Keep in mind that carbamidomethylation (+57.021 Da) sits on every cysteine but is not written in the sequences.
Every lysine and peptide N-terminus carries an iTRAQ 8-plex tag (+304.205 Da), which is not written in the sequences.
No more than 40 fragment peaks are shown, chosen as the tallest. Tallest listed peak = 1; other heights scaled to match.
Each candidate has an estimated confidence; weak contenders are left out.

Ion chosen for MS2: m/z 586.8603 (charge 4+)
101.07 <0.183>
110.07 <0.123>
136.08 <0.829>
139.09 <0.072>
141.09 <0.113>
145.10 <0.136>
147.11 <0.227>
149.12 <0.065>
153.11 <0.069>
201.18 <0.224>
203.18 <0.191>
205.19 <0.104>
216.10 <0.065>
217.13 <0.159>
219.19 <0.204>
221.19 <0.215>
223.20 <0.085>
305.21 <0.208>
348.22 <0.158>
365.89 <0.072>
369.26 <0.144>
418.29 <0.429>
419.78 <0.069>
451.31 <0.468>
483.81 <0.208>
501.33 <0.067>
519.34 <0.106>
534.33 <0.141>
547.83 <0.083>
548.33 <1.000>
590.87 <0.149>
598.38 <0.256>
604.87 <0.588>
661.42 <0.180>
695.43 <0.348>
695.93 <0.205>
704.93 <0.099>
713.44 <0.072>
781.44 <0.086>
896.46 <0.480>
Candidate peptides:
- KTQELLSQLPFK: very strong, 99%
Mods: only the fixed ones
Calculated mass: 2343.4294 Da
Share of listed intensity explained: 48%
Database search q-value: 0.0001
Residues whose order the peaks leave open: Q8-L9
Annotation: 548.33: b4++, 604.87: b5++, 451.31: y1, 695.43: y3, 598.38: y2, 483.81: b3++, 305.21: intact tag, 695.93: b7-H2O++, 101.07: imm(Q), 661.42: b6++, 348.22: y3++, 369.26: b1++, 704.93: b7++, 419.78: b2++, 216.10: int. SQ

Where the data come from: organism=Capra hircus. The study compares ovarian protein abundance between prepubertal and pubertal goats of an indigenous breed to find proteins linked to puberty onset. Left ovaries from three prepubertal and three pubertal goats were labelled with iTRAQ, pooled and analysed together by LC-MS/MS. Recorded for this sample: strain: Anhui white goat; material: ovary; itraq mix: prepubertal and pubertal ovaries. Proteolytic enzyme: trypsin. MS/MS acquired on Q Exactive HF.